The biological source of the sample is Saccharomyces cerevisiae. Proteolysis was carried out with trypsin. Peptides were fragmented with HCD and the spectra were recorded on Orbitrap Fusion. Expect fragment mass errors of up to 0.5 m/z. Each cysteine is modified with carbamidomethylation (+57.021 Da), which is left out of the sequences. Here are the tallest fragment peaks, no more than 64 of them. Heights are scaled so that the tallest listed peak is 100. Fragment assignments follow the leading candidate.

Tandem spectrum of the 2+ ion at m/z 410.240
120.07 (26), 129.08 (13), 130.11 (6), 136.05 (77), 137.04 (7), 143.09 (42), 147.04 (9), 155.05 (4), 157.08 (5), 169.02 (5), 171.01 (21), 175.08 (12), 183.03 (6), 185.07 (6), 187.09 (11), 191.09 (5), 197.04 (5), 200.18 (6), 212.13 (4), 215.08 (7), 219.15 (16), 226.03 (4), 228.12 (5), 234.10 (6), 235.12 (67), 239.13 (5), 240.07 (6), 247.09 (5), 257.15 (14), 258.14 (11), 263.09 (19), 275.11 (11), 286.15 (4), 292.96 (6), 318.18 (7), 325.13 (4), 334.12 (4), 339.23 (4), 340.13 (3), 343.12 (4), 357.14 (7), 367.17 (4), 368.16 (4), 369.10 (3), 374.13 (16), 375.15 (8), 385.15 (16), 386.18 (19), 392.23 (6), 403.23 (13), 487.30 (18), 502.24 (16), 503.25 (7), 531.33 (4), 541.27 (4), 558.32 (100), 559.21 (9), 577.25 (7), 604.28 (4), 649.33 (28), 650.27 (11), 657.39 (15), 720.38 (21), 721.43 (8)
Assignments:
147.04	y1 +K
275.11	y2 +Q
403.23	y3 +Q
502.24	y4 +V
649.33	y5 +F
720.38	y6 +A
171.01	b2 +VA
318.18	b3 +F
129.08	y1-H2O
257.15	y2-H2O
385.15	y3-H2O
386.18	y3-NH3
143.09	a2
120.07	F immonium
503.25	y4 M+1
650.27	y5 M+1
721.43	y6 M+1
Matches:
1. VAFVQQK | 0.99
Modified residues: none; Chemical formula: C38H62N10O10; Theoretical neutral mass: 818.4650 Da; Intensity explained: 34%; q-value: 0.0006; Residues the ladder does not order: none